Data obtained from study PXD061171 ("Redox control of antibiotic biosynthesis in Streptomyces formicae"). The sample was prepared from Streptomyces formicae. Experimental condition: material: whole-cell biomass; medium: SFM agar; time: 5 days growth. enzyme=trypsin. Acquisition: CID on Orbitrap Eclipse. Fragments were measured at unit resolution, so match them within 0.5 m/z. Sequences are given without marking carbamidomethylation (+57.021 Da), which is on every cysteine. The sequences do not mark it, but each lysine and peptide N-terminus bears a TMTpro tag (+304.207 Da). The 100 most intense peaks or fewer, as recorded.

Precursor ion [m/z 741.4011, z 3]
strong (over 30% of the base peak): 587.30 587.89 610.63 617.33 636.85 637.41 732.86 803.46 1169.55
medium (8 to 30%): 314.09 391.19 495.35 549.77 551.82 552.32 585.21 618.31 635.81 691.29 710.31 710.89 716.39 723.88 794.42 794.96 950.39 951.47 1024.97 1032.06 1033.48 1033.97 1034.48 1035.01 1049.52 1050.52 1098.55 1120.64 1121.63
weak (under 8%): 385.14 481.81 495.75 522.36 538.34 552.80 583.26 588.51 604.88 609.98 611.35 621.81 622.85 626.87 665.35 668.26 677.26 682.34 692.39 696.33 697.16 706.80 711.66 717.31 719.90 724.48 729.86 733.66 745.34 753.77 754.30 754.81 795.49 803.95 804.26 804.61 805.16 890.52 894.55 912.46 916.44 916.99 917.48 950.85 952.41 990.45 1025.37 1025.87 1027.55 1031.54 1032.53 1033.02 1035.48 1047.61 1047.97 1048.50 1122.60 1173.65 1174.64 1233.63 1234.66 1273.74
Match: REGGWVLAVFSVPESER
Chance of being right: 99%
Modified residues: only the fixed ones; Formula: C94[13C]7H157N25[15N]2O29; Organism: Streptomyces formicae; Precursor neutral mass: 2221.181 Da; Order not shown by the fragments: R1-W5, P13-E14, S15-E16
Peak identities:
391.19 y3
495.35 b6^2
551.82 b7^2 or y10-H2O^2
587.30 b8^2
617.33 y5
618.31 y5+i
636.85 b9^2
710.89 b10^2
716.39 y6
794.42 b12-H2O^2
803.46 y7
890.52 b5
950.39 y8
1024.97 b16^2
1049.52 y9
1120.64 y10
1121.63 y10+i
1173.65 b8
1233.63 y11
1234.66 y11+i